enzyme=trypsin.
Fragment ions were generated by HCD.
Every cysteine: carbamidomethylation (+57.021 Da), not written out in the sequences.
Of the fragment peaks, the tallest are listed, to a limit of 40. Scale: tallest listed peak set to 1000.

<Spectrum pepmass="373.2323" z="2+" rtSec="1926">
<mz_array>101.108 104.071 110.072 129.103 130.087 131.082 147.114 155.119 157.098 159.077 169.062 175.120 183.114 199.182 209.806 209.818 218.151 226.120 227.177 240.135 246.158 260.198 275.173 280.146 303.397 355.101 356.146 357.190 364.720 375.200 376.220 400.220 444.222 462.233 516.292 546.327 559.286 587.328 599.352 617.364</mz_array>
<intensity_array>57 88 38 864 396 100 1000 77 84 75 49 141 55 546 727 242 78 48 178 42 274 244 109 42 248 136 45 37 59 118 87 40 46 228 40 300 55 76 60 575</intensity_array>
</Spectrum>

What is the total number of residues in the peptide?
8 residues in total.

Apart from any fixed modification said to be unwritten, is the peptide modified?
No modifications to list.

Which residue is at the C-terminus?
K, that is, lysine.

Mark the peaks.
147.114 (y1), 218.151 (y2), 275.173 (y3), 376.220 (y4), 546.327 (y6), 617.364 (y7), 599.352 (b7), 129.103 (y1-H2O), 130.087 (y1-NH3), 183.114 (b2-NH3), 240.135 (b3-NH3), 101.108 (a1), 364.720 (prec-NH3^2)

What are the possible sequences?
KAGLTGAK, 99%

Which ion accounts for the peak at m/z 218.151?
Peak at m/z 218.151, assigned y2: the last 2 residues (AK), charge 1+.

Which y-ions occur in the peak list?
y1, y2, y3, y4, y6 and y7.

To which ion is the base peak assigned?
m/z 147.114 is y1: the last residue (K), charge 1+.

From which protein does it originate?
Serine hydroxymethyltransferase (Shmt, Q9W457), residues 419 to 426.